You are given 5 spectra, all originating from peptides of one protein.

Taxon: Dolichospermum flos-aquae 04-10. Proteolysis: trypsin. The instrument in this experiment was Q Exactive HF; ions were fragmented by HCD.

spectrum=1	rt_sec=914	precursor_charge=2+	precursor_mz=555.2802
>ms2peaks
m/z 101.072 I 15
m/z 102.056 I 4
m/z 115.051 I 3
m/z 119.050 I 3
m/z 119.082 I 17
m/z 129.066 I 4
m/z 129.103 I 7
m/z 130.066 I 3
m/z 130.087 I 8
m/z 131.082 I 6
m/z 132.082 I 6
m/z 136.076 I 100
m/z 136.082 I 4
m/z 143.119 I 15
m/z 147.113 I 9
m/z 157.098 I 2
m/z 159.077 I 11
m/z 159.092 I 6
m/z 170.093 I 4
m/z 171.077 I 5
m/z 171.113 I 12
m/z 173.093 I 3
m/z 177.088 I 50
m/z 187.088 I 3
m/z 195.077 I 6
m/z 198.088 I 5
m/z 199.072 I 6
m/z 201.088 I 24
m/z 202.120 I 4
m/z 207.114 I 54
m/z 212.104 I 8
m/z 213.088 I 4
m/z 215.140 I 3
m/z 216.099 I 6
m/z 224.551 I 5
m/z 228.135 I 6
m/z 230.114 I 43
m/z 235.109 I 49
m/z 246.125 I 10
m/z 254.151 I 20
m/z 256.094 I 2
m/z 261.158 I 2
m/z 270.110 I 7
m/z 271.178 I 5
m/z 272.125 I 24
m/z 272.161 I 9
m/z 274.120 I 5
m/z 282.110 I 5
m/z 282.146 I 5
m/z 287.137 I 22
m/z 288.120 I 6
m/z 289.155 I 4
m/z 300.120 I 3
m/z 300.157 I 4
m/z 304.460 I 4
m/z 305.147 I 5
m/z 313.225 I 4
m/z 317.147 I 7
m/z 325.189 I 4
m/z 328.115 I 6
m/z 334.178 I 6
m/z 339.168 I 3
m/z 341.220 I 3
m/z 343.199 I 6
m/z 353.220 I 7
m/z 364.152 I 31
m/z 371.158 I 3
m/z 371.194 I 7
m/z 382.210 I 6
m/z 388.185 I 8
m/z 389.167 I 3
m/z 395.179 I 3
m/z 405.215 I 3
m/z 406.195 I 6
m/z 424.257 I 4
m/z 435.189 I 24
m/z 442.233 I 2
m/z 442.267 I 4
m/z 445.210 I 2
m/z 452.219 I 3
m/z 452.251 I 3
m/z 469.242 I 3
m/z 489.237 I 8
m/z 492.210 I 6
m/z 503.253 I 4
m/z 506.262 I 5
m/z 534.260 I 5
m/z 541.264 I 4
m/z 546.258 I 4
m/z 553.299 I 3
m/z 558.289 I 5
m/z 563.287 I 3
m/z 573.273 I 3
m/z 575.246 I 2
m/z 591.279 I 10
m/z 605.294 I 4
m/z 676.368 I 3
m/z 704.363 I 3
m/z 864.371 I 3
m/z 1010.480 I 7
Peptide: YAEAVGLTQSA (confidence 0.99)
Fragment annotation: 101.072: imm. Q; 102.056: imm. E; 129.103: internal VG-CO; 136.076: imm. Y; 143.119: internal AV-CO; 157.098: internal VG; 159.077: y(2)-H2O; 171.113: internal AV; 173.093: internal AE-CO; 177.088: y(2); 198.088: internal QS-H2O; 201.088: internal AE; 202.120: internal TQ-CO; 207.114: a(2); 212.104: internal TQ-H2O; 215.140: internal LT; 216.099: internal QS; 228.135: internal AVG; 230.114: internal TQ; 235.109: b(2); 254.151: internal GLT-H2O; 272.125: internal AEA; 272.161: internal GLT; 282.146: internal EAV-H2O; 287.137: y(3)-H2O; 288.120: y(3)-NH3; 300.157: internal EAV; 305.147: y(3); 317.147: internal TQS; 325.189: internal LTQ-H2O; 341.220: internal AVGL; 343.199: internal LTQ; 364.152: b(3); 371.194: internal AEAV; 388.185: y(4)-H2O; 389.167: y(4)-NH3; 406.195: y(4); 435.189: b(4); 506.262: a(5); 534.260: b(5); 558.289: y(6)-H2O; 563.287: a(6); 573.273: b(6)-H2O; 591.279: b(6); 676.368: a(7); 704.363: b(7)

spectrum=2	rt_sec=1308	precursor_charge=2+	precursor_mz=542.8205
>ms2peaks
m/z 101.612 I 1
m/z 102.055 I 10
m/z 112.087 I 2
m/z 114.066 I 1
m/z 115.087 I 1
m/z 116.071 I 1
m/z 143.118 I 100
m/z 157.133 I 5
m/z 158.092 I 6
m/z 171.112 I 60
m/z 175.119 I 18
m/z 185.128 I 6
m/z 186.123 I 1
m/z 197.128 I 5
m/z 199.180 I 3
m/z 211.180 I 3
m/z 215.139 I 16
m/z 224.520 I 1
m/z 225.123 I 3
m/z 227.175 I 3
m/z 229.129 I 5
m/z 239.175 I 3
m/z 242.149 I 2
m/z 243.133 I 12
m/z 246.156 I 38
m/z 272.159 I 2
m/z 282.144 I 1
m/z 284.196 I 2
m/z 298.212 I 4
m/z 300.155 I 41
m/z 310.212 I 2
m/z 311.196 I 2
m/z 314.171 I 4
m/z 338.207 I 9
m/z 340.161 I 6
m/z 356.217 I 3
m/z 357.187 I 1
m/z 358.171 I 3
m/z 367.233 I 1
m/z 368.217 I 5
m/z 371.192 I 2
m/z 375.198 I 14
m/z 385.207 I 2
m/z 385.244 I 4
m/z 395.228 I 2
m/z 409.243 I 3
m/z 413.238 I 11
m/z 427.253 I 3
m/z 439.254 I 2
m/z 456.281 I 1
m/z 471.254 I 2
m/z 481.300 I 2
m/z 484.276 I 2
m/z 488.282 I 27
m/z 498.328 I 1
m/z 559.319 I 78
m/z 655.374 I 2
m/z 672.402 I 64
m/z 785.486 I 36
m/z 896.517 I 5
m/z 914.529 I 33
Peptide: GIELLAIEAR (confidence 0.99)
Fragment annotation: 102.055: imm. E; 112.087: imm. R-NH3; 143.118: a(2); 157.133: internal LA-CO; 158.092: y(1)-NH3; 171.112: b(2); 175.119: y(1); 185.128: internal LA; 199.180: internal LL-CO; 215.139: internal IE-CO; 225.123: internal IE-H2O; 227.175: internal LL; 229.129: y(2)-NH3; 243.133: internal IE; 246.156: y(2); 272.159: a(3); 282.144: b(3)-H2O; 298.212: internal LLA; 300.155: b(3); 314.171: internal AIE; 338.207: internal IEL-H2O; 356.217: internal IEL; 357.187: y(3)-H2O; 358.171: y(3)-NH3; 375.198: y(3); 385.207: internal AIEA; 385.244: a(4); 395.228: b(4)-H2O; 413.238: b(4); 427.253: internal ELLA; 471.254: y(4)-NH3; 488.282: y(4); 559.319: y(5); 655.374: y(6)-NH3; 672.402: y(6); 785.486: y(7); 896.517: y(8)-H2O; 914.529: y(8)

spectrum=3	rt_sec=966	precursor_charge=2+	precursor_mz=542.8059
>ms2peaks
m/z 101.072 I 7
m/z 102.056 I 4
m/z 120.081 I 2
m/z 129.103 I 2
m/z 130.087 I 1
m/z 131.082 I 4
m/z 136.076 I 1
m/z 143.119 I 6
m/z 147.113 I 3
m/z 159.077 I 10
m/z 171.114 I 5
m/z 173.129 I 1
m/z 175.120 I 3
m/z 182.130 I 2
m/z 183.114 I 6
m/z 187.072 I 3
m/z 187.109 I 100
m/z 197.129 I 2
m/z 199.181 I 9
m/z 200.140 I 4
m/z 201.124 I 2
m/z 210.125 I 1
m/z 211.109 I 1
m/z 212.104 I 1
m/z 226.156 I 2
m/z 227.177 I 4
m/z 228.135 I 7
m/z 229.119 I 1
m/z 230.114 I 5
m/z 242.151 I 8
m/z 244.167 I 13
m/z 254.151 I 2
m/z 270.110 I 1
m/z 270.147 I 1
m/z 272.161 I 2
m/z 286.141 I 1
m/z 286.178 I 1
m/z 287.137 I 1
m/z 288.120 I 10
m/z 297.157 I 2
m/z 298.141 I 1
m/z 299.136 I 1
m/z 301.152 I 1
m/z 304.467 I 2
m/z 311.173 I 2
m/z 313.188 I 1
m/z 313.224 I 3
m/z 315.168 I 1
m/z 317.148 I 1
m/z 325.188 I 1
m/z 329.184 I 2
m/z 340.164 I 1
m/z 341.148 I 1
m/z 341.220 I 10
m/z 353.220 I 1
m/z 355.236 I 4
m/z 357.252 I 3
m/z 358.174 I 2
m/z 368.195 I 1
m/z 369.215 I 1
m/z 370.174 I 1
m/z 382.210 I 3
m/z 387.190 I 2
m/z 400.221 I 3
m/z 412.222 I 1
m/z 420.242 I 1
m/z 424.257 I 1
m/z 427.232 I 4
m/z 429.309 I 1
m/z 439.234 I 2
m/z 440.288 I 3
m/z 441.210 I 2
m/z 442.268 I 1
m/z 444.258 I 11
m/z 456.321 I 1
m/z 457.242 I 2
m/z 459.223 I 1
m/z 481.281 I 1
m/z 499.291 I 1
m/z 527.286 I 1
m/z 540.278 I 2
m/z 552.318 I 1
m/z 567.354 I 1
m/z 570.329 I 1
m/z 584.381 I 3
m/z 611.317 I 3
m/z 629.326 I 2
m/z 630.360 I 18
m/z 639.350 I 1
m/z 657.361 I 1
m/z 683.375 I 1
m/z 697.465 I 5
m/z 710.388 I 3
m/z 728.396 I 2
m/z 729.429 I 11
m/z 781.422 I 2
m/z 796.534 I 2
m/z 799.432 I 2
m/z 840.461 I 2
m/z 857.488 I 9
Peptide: AVGLTQSAAVPA (confidence 0.99)
Fragment annotation: 101.072: imm. Q; 131.082: internal SA-CO; 143.119: a(2); 159.077: internal SA; 171.114: b(2); 187.109: y(2); 197.129: internal VP; 200.140: a(3); 210.125: b(3)-H2O; 212.104: internal TQ-H2O; 228.135: b(3); 230.114: internal TQ; 242.151: internal AAV; 254.151: internal GLT-H2O; 272.161: internal GLT; 286.178: y(3); 287.137: internal QSA; 299.136: internal TQS-H2O; 313.224: a(4); 317.148: internal TQS; 329.184: internal SAAV; 341.220: b(4); 358.174: internal QSAA; 400.221: internal GLTQ; 424.257: b(5)-H2O; 442.268: b(5); 552.318: b(6)-H2O; 570.329: b(6); 639.350: b(7)-H2O; 657.361: b(7); 710.388: b(8)-H2O; 728.396: b(8); 781.422: b(9)-H2O; 799.432: b(9)

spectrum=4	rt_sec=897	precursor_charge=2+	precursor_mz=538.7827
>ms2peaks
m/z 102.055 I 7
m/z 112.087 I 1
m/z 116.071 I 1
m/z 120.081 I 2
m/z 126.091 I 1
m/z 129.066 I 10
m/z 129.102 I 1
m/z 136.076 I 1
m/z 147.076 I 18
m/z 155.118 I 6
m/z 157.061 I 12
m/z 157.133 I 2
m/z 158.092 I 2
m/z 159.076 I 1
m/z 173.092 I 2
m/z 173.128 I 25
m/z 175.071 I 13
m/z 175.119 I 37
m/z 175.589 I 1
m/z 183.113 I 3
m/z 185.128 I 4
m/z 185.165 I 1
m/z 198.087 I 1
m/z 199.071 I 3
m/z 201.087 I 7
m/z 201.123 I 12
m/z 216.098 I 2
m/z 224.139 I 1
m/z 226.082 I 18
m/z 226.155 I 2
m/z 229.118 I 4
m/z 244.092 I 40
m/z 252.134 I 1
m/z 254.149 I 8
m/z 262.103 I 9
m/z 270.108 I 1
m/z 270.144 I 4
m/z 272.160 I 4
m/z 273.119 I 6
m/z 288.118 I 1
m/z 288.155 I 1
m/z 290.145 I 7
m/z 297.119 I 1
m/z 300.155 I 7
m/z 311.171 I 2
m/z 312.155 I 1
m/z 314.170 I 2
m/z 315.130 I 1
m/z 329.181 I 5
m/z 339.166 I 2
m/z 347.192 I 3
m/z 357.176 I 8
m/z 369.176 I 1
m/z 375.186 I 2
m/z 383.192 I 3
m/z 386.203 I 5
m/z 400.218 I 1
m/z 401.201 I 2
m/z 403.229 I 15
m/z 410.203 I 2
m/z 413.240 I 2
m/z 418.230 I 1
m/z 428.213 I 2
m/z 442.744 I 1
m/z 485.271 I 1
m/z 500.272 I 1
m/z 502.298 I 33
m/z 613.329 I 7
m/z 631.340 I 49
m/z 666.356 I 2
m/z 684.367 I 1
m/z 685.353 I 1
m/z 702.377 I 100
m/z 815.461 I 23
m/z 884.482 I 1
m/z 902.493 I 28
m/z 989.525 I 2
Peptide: SSSLAEVIDR (confidence 0.99)
Fragment annotation: 102.055: imm. E; 112.087: imm. R-NH3; 147.076: a(2); 157.061: b(2)-H2O; 157.133: internal LA-CO; 158.092: y(1)-NH3; 173.092: internal AE-CO; 173.128: internal SL-CO; 175.071: b(2); 175.119: y(1); 183.113: internal SL-H2O; 185.128: internal LA; 201.087: internal AE; 201.123: internal SL; 229.118: internal EV; 244.092: b(3)-H2O; 254.149: internal SLA-H2O; 262.103: b(3); 270.144: internal SSL-H2O; 272.160: internal SLA; 273.119: y(2)-NH3; 288.155: internal SSL; 290.145: y(2); 300.155: internal AEV; 314.170: internal LAE; 347.192: a(4); 357.176: b(4)-H2O; 375.186: b(4); 386.203: y(3)-NH3; 401.201: internal SLAE; 403.229: y(3); 413.240: internal LAEV; 428.213: b(5)-H2O; 442.744: y(8)-H2O 2+; 485.271: y(4)-NH3; 502.298: y(4); 613.329: y(5)-H2O; 631.340: y(5); 684.367: y(6)-H2O; 685.353: y(6)-NH3; 702.377: y(6); 815.461: y(7); 884.482: y(8)-H2O; 902.493: y(8); 989.525: y(9)

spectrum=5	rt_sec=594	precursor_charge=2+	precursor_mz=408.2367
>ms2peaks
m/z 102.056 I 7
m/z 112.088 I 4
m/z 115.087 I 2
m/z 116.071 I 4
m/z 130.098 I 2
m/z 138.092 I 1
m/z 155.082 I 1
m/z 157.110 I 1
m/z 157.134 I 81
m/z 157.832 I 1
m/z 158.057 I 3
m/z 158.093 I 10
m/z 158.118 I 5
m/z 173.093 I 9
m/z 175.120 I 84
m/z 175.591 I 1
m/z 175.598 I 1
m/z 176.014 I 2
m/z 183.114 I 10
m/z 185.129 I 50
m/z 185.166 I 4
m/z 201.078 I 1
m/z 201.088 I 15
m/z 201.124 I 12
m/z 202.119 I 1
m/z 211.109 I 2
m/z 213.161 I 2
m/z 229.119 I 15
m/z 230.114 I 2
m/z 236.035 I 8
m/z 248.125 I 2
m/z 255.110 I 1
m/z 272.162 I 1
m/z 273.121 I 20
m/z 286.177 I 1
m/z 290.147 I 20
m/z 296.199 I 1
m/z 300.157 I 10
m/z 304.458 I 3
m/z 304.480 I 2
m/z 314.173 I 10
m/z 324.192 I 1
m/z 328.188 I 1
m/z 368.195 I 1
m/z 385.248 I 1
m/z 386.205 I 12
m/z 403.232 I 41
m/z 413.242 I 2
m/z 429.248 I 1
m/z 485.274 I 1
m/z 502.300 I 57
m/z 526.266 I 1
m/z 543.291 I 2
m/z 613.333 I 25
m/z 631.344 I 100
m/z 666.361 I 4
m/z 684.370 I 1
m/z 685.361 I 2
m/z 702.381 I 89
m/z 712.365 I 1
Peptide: LAEVIDR (confidence 0.99)
Fragment annotation: 102.056: imm. E; 112.088: imm. R-NH3; 157.110: y(1)-H2O; 157.134: a(2); 158.093: y(1)-NH3; 173.093: internal AE-CO; 175.120: y(1); 185.129: b(2); 185.166: internal VI-CO; 201.088: internal AE; 201.124: internal EV-CO; 211.109: internal EV-H2O; 213.161: internal VI; 229.119: internal EV; 273.121: y(2)-NH3; 286.177: a(3); 290.147: y(2); 300.157: internal AEV; 314.173: b(3); 328.188: internal VID; 385.248: a(4); 386.205: y(3)-NH3; 403.232: y(3); 413.242: b(4); 485.274: y(4)-NH3; 502.300: y(4); 613.333: y(5)-H2O; 631.344: y(5); 684.370: y(6)-H2O; 685.361: y(6)-NH3; 702.381: y(6)

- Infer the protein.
  Gas vesicle structural protein GvpA (gvpA, A0ACC7S0I8).

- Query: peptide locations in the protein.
  SSSLAEVIDR (9-18), LAEVIDR (12-18), GIELLAIEAR (36-45), YAEAVGLTQSA (57-67), AVGLTQSAAVPA (60-71).

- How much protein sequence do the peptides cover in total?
  35 of 71 amino acid residues (49%).